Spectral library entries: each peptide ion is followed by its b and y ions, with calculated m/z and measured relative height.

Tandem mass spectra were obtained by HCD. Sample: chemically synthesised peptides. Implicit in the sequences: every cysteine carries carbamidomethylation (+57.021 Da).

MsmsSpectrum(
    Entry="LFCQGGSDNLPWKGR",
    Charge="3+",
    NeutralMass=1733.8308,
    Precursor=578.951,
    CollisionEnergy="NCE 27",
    mass_to_charge=[232.140,261.160,322.187,360.235,421.190,435.751,493.264,536.780,546.315,549.249,565.291,593.802,643.367,657.831,737.846,756.452,811.381,870.494,979.394,985.521,1129.575,1186.596],
    h=[7,17,9,3,11,4,2,4,3,2,10,65,34,32,100,2,17,4,3,2,1,5],
    assignment=["y2","b2","y5^2","y3","b3","y7^2","y8^2","y9^2","y4","b4","y10^2","y11^2","y5","y12^2","y13^2","y6","y14^2","y7","b9","y8","y10","y11"]
)

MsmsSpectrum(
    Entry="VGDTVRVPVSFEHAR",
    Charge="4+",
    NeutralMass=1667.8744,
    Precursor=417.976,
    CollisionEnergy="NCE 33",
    mass_to_charge=[157.097,175.119,192.111,246.156,256.632,272.124,314.674,330.167,364.208,373.172,373.683,383.215,412.735,466.593,471.743,472.240,498.928,504.935,512.258,523.943,599.328,628.341,648.862,659.326,699.386,727.410,746.358,824.462,845.426,942.479,1041.548],
    h=[8,21,16,17,4,1,11,14,4,1,17,55,4,6,5,9,2,3,53,7,10,52,18,39,29,1,100,14,12,7,2],
    assignment=["b2","y1","y3^2","y2","y4^2","b3","b6^2","y5^2","b7^2","b4","y6^2","y3","b8^2","y12^3","y8^2","b5","b14^3","y13^3","y4","y14^3","y10^2","b6","y11^2","y5","y12^2","b7","y6","b8","y7","y8","y9"]
)

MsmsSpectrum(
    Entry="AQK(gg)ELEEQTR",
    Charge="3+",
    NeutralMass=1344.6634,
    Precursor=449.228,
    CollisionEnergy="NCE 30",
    mass_to_charge=[175.119,200.103,276.167,404.225,442.241,533.268,571.283,573.791,662.310,684.367,775.394,904.437],
    h=[25,28,34,55,9,100,17,20,84,9,31,17],
    assignment=["y1","b2","y2","y3","b3","y4","b4","y8^2","y5","b5","y6","y7"]
)

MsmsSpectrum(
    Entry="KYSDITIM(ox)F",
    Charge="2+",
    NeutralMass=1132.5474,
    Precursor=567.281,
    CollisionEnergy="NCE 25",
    mass_to_charge=[166.086,313.122,411.224,426.206,484.742,494.225,527.253,607.309,708.356,821.440,968.476],
    h=[50,94,8,13,26,5,8,25,31,100,46],
    assignment=["y1","y2","b7^2","y3","b8^2","b4","y4","b5","b6","b7","b8"]
)